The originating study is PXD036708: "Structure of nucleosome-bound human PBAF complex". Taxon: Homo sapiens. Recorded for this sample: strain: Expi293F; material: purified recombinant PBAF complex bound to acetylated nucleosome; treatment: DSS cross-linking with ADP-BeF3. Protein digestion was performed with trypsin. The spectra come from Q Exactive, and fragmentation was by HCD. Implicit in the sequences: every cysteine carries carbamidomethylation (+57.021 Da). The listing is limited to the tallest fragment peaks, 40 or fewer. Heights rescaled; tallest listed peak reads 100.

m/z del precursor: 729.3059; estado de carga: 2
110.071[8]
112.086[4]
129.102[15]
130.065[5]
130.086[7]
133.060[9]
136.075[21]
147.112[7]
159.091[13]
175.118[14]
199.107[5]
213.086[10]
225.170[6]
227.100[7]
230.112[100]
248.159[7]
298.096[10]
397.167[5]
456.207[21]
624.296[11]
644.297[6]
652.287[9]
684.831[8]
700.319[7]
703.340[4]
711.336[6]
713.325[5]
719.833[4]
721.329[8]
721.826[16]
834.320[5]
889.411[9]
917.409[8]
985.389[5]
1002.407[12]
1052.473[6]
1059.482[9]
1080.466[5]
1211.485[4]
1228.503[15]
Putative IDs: {"QENSSNSSPAPEPN": 0.90}
PTMs: none
Molecular formula: C57H88N18O27
Precursor error: -6.4 ppm
Share of listed intensity explained: 47%
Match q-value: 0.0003
Organism: Homo sapiens
Residues the ladder does not order: Q1-S8, P9-A10, P11-E12
Labelled peaks: [(133.060, "y1"), (230.112, "y2"), (456.207, "y4"), (624.296, "y6"), (834.320, "b8"), (1002.407, "b10"), (1228.503, "b12"), (213.086, "y2-NH3"), (985.389, "b10-NH3"), (1211.485, "b12-NH3"), (199.107, "internal PE-CO"), (227.100, "internal PE")]